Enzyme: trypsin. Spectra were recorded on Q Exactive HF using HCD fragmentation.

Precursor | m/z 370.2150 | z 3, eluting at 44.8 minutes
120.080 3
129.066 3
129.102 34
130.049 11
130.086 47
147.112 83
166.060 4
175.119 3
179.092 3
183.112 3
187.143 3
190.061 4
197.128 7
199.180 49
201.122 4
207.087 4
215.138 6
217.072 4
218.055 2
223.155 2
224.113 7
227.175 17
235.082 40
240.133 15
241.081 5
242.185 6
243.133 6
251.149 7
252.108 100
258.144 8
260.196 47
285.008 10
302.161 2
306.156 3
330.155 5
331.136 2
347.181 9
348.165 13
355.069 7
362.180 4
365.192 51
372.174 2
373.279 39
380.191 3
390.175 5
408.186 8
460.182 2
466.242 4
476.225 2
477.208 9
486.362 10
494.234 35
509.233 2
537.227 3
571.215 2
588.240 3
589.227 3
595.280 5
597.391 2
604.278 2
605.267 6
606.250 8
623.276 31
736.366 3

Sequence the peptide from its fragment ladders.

The 3+ precursor at m/z 370.2150 corresponds to a neutral mass of 1107.623 Da.

y ladder (C-terminus first), start = water + proton (19.018):
y1 147.112: +128.094 = K
y2 260.196: +113.084 = L/I
y3 373.279: +113.083 = L/I
y4 486.362: +113.083 = L/I
Remaining mass between the last y ion and MH+: 622.27 = an unassigned stretch

b ladder (N-terminus first), start = proton (1.007):
b2 252.108: +251.101 = a gap that may be H + N (this step gives no order)
b3 365.192: +113.084 = L/I
b4 494.234: +129.042 = E
b5 623.276: +129.042 = E
b6 736.366: +113.090 = L/I
Between the last b ion and the whole peptide (MH+ - H2O): 354.25 = an unassigned stretch

Together the steps give <251.101>LEELLLK, with each open stretch written as its mass. I and L are not distinguished.

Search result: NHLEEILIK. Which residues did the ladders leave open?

251.101 Da is NH, whose residues add up to 251.102.
Total: 1107.629 Da calculated, 1107.623 Da from the precursor.

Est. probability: 0.99
Ions assigned: y1 at 147.112, y2 at 260.196, y3 at 373.279, y3 2+ at 187.143, y4 at 486.362, b2 at 252.108, b3 at 365.192, b4 at 494.234, b5 at 623.276, b6 at 736.366, y1-H2O at 129.102, y1-NH3 at 130.086, y2-H2O at 242.185, y5-H2O at 597.391, b2-NH3 at 235.082, b3-H2O at 347.181, b3-NH3 at 348.165, b4-H2O at 476.225, b4-NH3 at 477.208, b5-H2O at 605.267, b5-NH3 at 606.250, a2 at 224.113, a4 at 466.242, a5 at 595.280, internal IL-CO at 199.180, internal LE-CO at 215.138, internal HL-CO at 223.155, internal IL at 227.175, internal LE at 243.133, internal HL at 251.149, internal HLE-H2O at 362.180, internal LEE at 372.174, internal HLE at 380.191, internal HLEE at 509.233